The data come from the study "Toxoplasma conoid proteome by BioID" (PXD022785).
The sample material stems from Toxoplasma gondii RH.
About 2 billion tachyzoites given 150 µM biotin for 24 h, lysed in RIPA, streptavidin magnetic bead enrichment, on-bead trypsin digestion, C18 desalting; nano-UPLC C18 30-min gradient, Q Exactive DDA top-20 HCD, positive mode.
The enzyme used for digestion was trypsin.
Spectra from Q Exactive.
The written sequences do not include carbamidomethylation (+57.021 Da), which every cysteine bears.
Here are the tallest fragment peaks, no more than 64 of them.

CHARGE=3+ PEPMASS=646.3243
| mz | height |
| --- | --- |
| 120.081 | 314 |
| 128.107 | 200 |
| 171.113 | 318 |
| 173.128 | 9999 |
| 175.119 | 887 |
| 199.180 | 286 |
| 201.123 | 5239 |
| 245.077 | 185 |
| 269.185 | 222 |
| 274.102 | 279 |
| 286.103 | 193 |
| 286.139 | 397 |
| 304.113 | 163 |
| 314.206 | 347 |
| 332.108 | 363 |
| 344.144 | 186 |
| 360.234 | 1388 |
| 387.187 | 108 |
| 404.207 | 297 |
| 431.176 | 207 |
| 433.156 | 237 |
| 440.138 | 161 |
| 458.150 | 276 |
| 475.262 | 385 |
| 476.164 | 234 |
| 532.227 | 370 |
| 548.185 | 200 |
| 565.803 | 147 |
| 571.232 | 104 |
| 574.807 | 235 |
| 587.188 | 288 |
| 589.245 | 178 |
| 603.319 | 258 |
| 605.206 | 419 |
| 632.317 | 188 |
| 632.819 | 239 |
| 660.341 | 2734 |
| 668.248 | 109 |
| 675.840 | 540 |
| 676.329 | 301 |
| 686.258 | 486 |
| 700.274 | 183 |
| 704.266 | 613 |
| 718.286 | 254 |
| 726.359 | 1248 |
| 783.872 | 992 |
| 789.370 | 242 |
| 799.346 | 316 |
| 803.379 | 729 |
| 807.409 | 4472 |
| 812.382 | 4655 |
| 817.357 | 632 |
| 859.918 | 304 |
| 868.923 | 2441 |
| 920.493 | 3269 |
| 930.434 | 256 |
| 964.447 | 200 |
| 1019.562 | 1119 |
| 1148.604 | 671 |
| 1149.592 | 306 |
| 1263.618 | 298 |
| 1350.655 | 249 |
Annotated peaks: Imm-F = 120.08; internal IG = 171.11; a2 = 173.13; y1 = 175.12; b2 = 201.12; internal DE = 245.08; internal GDT = 274.10; internal DTS-18 = 286.10; internal IGD = 286.14; internal DTS = 304.11; b3 = 314.21; internal SDE = 332.11; internal DEV = 344.14; y3 = 360.23; internal IGDT = 387.19; y7^2 = 404.21; internal SDEV = 431.18; internal TSDE = 433.16; y4 = 475.26; y10-18^2 = 565.80; y10^2 = 574.81; y5 = 603.32; y11^2 = 632.32; y11^2+i = 632.82; y6 = 660.34; y12^2 = 675.84; y13^2 = 726.36; y14^2 = 783.87; y15-18^2 = 803.38; y7 = 807.41; y15^2 = 812.38; y16-18^2 = 859.92; y16^2 = 868.92; y8 = 920.49; y9 = 1019.56; y10 = 1148.60; y12 = 1350.66
Candidate: SLIGDTSDEVIFGQDGKR (confidence 0.99)
Chemical formula: C82H133N23O31
Intensity explained: 87%
Bonds covered: 15 of 17
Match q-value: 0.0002